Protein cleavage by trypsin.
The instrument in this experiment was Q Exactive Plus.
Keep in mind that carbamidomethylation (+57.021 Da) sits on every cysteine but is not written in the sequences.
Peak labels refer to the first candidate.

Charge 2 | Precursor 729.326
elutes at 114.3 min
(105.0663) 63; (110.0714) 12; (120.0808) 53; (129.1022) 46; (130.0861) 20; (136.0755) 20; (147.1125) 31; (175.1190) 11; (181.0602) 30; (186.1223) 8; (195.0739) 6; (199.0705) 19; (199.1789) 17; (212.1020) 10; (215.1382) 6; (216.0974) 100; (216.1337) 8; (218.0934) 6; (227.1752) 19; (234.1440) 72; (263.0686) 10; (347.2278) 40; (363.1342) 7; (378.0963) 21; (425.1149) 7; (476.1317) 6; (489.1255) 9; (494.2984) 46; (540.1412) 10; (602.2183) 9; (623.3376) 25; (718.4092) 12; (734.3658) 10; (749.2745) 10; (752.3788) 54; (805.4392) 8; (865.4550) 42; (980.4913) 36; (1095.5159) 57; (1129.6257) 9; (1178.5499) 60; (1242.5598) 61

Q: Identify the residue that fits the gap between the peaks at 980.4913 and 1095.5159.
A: Gap: 115.0246 | Match: aspartate (D) | Residue mass: 115.0269

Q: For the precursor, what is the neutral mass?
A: Computed: 1456.637 Da. Method: (m/z − 1.00728) × 2.

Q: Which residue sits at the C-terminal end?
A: Lysine (K).

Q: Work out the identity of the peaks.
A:
216.0974	b2
234.1440	y2
1242.5598	y10
1178.5499	y10-CH4SO
1095.5159	y9
752.3788	y6
120.0808	imm. F
494.2984	y4
129.1022	y1-H2O
347.2278	y3
980.4913	y8
147.1125	y1
623.3376	y5
378.0963	M(ox)DD internal
130.0861	y1-NH3
199.0705	b2-NH3
263.0686	M(ox)D internal
734.3658	y6-H2O
216.1337	y2-H2O
363.1342	b3

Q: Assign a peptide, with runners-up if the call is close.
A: SQM(ox)DDLEEFLSK (99%)

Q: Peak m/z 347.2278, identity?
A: The peak at m/z 347.2278 is y3: the last 3 residues (LSK), charge 1+.

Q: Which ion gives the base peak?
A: The signal at m/z 216.0974 is annotated b2: the first 2 residues (SQ), charge 1+.

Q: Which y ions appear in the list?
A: y1, y2, y3, y4, y5, y6, y8, y9 and y10.